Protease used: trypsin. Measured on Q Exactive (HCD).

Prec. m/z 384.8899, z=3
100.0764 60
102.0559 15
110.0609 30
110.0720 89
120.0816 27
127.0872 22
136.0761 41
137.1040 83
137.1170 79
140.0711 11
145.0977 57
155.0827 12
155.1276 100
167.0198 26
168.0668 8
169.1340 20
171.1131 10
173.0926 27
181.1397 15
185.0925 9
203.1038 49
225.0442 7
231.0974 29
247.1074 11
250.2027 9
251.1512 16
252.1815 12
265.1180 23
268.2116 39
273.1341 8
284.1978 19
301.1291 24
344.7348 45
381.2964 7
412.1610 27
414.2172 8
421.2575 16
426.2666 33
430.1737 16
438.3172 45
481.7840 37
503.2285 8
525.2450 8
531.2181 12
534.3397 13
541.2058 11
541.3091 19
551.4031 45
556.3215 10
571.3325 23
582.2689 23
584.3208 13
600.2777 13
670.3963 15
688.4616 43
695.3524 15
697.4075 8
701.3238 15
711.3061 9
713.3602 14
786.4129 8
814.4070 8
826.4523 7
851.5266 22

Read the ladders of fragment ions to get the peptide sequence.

The precursor has m/z 384.8899 and charge 3+, which gives a neutral mass of 1151.648 Da.

The y ladder begins at 19.018 (water plus a proton) and is read from the C-terminus:
y1 155.1276: +136.1098 = K(+8.01)
y2 268.2116: +113.0840 = L/I
y3 381.2964: +113.0848 = L/I
y4 438.3172: +57.0208 = G
y5 551.4031: +113.0859 = L/I
y6 688.4616: +137.0585 = H
y7 851.5266: +163.0650 = Y
Difference between MH+ and the last y ion: 301.13 = an unassigned stretch

That gives [301.13 Da]YHLGLLK(+8.01); these steps do not settle the rest. Mass does not tell L from I, so L stands for either.

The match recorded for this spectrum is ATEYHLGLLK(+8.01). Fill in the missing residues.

ATE weighs 301.127, for the gap of 301.13.
The peptide's calculated mass is 1151.643 Da.

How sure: 99%
Explained peaks: 102.0559 imm. E; 110.0720 imm. H; 136.0761 imm. Y; 137.1170 y1-H2O; 145.0977 a2; 155.0827 b2-H2O; 155.1276 y1; 171.1131 internal LG; 173.0926 b2; 203.1038 internal TE-CO; 231.0974 internal TE; 250.2027 y2-H2O; 251.1512 internal HL; 268.2116 y2; 273.1341 internal YH-CO; 284.1978 internal LGL; 301.1291 internal YH; 344.7348 y6^2; 381.2964 y3; 412.1610 internal EYH-H2O; 414.2172 internal YHL; 421.2575 internal HLGL; 426.2666 y7^2; 430.1737 internal EYH; 438.3172 y4; 481.7840 y8-H2O^2; 531.2181 internal TEYH; 541.3091 y9^2; 551.4031 y5; 688.4616 y6; 851.5266 y7